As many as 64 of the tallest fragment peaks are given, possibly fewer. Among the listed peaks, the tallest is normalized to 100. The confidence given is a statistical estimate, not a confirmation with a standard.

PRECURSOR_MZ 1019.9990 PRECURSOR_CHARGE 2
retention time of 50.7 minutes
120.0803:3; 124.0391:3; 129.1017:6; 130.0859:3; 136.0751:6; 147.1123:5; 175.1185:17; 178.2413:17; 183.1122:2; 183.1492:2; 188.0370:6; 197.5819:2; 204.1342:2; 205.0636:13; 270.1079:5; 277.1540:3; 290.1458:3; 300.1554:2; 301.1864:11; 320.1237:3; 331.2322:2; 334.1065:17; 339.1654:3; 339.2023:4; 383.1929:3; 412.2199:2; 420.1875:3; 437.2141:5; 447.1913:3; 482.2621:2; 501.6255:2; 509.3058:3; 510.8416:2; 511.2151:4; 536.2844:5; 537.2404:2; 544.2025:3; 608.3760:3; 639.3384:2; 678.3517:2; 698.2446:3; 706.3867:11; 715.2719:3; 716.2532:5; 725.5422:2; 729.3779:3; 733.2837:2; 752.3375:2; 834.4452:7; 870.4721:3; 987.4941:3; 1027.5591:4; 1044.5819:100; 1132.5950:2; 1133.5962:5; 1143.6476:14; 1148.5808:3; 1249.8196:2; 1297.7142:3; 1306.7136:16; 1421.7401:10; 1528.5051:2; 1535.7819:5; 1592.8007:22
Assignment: GM(+15.99)ELGNDYVPIQGLVFDR
Chance of being right: 0.99
PTMs: oxidation on M2 | Calculated monoisotopic mass: 2037.9830 Da | Explained intensity: 70% | Bond coverage: 14 of 17 | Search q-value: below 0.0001 | Stretches of unproven order: G1-M2, P10-I11, G13-L14
Peak labels:
120.0803: imm. F
136.0751: imm. Y
175.1185: y1
205.0636: b2
270.1079: b3-CH4SO
290.1458: y2
300.1554: int ELG
334.1065: b3
339.2023: int PIQ
383.1929: b4-CH4SO
420.1875: y3-NH3
437.2141: y3
447.1913: b4
509.3058: int PIQGL
536.2844: y4
608.3760: int PIQGLV
706.3867: y6
715.2719: b7-H2O
716.2532: b7-NH3
733.2837: b7
834.4452: y7
1027.5591: y9-NH3
1044.5819: y9
1143.6476: y10
1306.7136: y11
1421.7401: y12
1535.7819: y13
1592.8007: y14

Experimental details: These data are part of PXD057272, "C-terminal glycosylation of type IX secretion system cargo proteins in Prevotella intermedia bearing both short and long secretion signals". The sample material stems from Prevotella intermedia ATCC 25611 = DSM 20706. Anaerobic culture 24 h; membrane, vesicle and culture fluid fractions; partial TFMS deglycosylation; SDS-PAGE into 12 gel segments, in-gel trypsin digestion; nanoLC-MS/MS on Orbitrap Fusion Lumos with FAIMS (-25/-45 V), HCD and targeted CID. Recorded for this sample: strain: ATCC 25611; medium: brain-heart infusion and tryptic soy broth with hemin, vitamin K and cysteine; time: 24 h growth. Enzyme: trypsin. MS/MS acquired on Orbitrap Fusion Lumos.